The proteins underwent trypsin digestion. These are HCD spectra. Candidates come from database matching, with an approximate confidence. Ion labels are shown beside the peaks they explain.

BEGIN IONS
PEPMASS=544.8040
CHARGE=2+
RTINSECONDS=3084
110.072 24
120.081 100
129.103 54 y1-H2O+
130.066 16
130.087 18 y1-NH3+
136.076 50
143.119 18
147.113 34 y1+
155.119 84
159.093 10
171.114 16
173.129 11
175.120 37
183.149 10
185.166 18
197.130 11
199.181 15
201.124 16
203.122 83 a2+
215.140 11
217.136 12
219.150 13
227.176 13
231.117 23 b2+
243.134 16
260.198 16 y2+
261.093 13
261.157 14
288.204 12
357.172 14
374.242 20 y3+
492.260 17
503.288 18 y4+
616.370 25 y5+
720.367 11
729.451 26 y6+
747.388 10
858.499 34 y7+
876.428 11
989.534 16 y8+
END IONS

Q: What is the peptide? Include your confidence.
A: VMELLENLK (confidence 99%)

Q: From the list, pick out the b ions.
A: b2.

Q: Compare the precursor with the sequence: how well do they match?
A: Error in ppm: -1.2 (calculated m/z 544.8046).

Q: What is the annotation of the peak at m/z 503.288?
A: Peak m/z 503.288 -> y4+: the last 4 residues (ENLK), charge 1+.